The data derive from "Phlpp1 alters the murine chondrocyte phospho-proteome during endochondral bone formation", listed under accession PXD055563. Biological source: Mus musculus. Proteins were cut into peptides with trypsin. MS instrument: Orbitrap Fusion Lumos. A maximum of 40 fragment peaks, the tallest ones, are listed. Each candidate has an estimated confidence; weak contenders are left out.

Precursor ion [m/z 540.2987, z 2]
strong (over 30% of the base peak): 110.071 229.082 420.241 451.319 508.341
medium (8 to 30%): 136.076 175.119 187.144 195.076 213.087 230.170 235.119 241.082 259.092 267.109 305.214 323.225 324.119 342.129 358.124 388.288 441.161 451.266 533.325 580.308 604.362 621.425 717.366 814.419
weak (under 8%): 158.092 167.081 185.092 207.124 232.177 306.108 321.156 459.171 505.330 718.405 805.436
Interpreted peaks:
y1: 451.319
y2: 508.341
y3: 621.425
b2: 229.082
b3: 358.124
b4: 459.171
b4-H2O: 441.161
tag ion: 305.214
Top hit: (ac)-GEETIGK(tmtpro) [99%]
PTMs: acetylation on the N-terminus and a TMTpro tag on K7
Calculated mass: 1078.5831 Da
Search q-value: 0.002
Species: Mus musculus
Residues whose order the peaks leave open: G1-E2
Further peaks fit a co-eluting peptide: (tmtpro)-DIANSPHELYR (3+), giving y1 175.119, y3 451.266, b2 533.325, y4 580.308, b3 604.362, y5 717.366, b4 718.405, b5 805.436, y6 814.419